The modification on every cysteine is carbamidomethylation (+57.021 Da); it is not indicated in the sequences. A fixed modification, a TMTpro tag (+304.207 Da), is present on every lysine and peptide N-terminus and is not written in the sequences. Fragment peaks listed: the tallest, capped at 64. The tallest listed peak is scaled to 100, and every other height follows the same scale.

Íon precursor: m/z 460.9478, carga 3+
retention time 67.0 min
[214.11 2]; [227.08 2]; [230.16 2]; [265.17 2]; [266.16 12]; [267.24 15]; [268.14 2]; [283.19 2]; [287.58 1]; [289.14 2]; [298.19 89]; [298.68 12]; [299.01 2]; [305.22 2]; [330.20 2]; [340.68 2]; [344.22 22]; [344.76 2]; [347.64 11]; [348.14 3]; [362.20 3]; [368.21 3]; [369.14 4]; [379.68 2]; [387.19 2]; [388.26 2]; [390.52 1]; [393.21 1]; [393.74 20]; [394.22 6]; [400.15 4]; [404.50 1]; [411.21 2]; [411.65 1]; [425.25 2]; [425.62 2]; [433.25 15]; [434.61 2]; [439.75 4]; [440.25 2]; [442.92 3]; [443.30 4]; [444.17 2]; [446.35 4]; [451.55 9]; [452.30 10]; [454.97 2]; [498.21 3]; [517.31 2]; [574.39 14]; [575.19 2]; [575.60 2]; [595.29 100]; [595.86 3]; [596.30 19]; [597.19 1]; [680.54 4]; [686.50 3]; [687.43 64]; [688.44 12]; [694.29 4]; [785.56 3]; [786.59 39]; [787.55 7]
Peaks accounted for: 369.14: y3 | 498.21: y4 | 595.29: y5 | 298.19: y5^2 | 694.29: y6 | 347.64: y6^2 | 574.39: b3 | 687.43: b4 | 344.22: b4^2 | 786.59: b5 | 393.74: b5^2 | 575.19: b3 13C | 688.44: b4 13C | 787.55: b5 13C
Possible peptides:
* LVGLVPEGHR: near certain
Modifications: only the fixed ones | Molecular formula: C56[13C]7H106N16[15N]2O16 | Precursor mass error: +0.4 ppm | Precursor neutral mass: 1379.822 Da

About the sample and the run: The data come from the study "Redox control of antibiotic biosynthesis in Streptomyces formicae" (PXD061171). The biological source of the sample is Streptomyces formicae. Conditions of this sample: material: whole-cell biomass; medium: SFM agar; time: 5 days growth. The proteins had been digested by trypsin. Instrument: Orbitrap Eclipse; fragmentation: CID. MS2 resolution: low (0.5 m/z tolerance).